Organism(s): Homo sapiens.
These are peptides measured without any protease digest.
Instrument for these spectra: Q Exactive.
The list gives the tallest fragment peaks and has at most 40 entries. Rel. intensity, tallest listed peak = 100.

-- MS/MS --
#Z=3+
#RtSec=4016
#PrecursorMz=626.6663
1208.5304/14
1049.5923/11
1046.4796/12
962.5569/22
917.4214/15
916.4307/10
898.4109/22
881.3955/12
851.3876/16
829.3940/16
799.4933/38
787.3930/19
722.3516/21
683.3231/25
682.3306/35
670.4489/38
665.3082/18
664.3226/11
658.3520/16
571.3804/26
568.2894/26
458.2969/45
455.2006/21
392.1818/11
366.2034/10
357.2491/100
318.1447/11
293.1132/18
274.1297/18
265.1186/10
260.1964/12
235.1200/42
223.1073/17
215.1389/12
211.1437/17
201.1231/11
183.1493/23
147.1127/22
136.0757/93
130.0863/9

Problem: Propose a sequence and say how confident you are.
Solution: HPGYINFSYEVLTPLK
Estimated confidence: 0.99

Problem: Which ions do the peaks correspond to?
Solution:
y1-NH3 130.0863
imm(Y) 136.0757
y1 147.1127
int(PL-CO) 183.1493
int(PL) 211.1437
int(LT) 215.1389
b2 235.1200
y2 260.1964
int(YE-CO) 265.1186
b3-H2O 274.1297
int(YE) 293.1132
int(PGY) 318.1447
y3 357.2491
int(YEV) 392.1818
b4 455.2006
y4 458.2969
b5 568.2894
y5 571.3804
b6-H2O 664.3226
b6-NH3 665.3082
y6 670.4489
b6 682.3306
y7 799.4933
b7 829.3940
b8-H2O 898.4109
b8 916.4307
y8 962.5569
y9 1049.5923
b10 1208.5304